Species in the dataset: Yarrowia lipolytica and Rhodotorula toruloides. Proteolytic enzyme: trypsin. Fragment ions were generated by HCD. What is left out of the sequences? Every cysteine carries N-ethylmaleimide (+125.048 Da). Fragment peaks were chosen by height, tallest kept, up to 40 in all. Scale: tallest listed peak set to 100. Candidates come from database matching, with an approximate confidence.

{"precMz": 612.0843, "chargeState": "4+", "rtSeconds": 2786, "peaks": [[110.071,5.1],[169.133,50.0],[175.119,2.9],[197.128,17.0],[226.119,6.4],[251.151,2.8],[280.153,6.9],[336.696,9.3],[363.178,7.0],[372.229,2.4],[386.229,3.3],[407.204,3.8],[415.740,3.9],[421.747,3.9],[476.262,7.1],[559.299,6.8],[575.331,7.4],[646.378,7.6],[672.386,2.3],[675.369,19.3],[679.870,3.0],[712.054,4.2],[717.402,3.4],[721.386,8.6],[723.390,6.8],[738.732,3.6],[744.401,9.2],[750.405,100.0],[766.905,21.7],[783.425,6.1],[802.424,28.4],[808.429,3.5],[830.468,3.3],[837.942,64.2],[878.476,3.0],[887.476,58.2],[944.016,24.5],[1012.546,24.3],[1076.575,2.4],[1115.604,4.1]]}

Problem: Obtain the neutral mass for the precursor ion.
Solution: 2444.308 Da, the result of (m/z minus 1.00728) times 4.

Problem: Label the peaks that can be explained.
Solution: 175.119 (y_1) | 830.468 (y_8) | 415.740 (y_8^2+) | 1115.604 (y_11) | 679.870 (y_13^2+) | 723.390 (y_14^2+) | 766.905 (y_15^2+) | 802.424 (y_16^2+) | 837.942 (y_17^2+) | 887.476 (y_18^2+) | 944.016 (y_19^2+) | 1012.546 (y_20^2+) | 675.369 (y_20^3+) | 1076.575 (y_21^2+) | 750.405 (y_22^3+) | 783.425 (y_23^3+) | 197.128 (b_2) | 559.299 (b_5) | 280.153 (b_5^2+) | 672.386 (b_6) | 336.696 (b_6^2+) | 386.229 (b_7^2+) | 421.747 (b_8^2+) | 808.429 (b_16^2+) | 878.476 (y_18-18^2+) | 169.133 (a_2) | 226.119 (int(PQ)) | 251.151 (int(HL)) | 363.178 (int(PQH)) | 476.262 (int(PQHL)) | 575.331 (int(PQHLV)) | 110.071 (H immonium)

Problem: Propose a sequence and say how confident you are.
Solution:
  PVPQHLVAASSSRPSTPSSSALLR (near certain)

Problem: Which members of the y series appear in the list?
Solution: y1, y8, y11, y13, y14, y15, y16, y17, y18, y19, y20, y21, y22 and y23.

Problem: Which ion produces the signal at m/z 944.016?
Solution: Peak m/z 944.016 -> y_19^2+: the last 19 residues (LVAASSSRPSTPSSSALLR), charge 2+.

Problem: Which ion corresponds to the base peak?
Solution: The ion at m/z 750.405 is y_22^3+, corresponding to the last 22 residues (PQHLVAASSSRPSTPSSSALLR), charge 3+.